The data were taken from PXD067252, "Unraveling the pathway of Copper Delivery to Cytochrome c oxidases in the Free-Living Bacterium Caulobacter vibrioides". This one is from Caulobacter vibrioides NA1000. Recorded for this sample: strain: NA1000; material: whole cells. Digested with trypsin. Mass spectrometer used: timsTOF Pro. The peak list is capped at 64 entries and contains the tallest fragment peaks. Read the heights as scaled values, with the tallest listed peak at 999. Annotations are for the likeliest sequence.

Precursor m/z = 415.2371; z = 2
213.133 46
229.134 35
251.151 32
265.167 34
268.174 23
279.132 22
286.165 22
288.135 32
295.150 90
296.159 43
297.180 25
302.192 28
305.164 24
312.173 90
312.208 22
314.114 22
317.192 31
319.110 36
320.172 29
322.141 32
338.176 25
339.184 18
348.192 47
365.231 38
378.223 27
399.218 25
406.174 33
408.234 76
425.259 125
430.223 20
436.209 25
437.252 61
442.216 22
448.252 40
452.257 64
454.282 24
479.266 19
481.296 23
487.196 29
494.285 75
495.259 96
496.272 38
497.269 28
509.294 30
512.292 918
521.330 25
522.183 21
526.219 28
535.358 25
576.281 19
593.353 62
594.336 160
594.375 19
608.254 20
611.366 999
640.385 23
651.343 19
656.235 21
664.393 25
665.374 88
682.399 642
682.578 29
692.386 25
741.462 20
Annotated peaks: y2 +HR 312.17; y3 +L 425.26; y4 +S 512.29; y5 +V 611.37; y6 +A 682.40; y2-NH3 295.15; y3-NH3 408.23; y4-H2O 494.29; y4-NH3 495.26; y5-H2O 593.35; y5-NH3 594.34; y5-H2O^2 297.18; y6-H2O 664.39; y6-NH3 665.37; internal LH 251.15; internal VSLH 437.25
Best candidate: FAVSLHR (0.99)
Modifications: none
Molecular formula: C38H60N12O9
Theoretical neutral mass: 828.4606 Da
Precursor error: -1.2 ppm
Matched intensity: 73%
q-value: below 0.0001
Species: Caulobacter vibrioides
Order taken from the database: H6-R7